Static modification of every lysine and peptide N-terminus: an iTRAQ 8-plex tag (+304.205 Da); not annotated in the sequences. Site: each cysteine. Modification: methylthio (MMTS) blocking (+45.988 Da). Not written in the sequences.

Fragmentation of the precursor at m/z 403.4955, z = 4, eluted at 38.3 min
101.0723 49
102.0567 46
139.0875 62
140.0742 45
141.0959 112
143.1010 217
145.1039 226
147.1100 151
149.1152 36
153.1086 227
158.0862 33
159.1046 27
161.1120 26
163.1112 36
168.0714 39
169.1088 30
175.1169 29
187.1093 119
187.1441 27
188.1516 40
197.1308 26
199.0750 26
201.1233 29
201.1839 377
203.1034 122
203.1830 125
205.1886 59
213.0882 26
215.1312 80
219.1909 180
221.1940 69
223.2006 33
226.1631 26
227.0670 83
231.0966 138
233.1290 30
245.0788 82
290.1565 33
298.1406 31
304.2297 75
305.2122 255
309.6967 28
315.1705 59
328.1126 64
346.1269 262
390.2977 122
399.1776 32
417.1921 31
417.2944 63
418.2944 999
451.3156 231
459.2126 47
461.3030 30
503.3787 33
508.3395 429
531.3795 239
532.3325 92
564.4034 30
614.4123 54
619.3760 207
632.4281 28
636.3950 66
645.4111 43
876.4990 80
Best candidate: LITEDVQGK (0.99)
Modified residues: only the fixed ones
Formula: C57[13C]14H123N17[15N]2O22
Precursor error: +1.8 ppm
Observed mass: 1609.953 Da
Fragment assignments: immonium Q 101.0723 | y_1++ 226.1631 | whole tag 305.2122 | int TED-H2O 328.1126 | int TED 346.1269 | a_1 390.2977 | b_1 418.2944 | y_1 451.3156 | a_2 503.3787 | y_2 508.3395 | b_2 531.3795 | b_3-H2O 614.4123 | y_3-NH3 619.3760 | b_3 632.4281 | y_3 636.3950 | b_5 876.4990

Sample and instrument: The sample was taken from Homo sapiens. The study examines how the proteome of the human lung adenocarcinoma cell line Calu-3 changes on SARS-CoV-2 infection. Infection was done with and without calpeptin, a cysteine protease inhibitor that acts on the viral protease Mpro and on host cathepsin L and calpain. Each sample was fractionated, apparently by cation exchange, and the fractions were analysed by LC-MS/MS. Conditions of this sample: strain: Calu-3; material: cells. Digestion enzyme: trypsin. Spectra were acquired on TripleTOF 5600.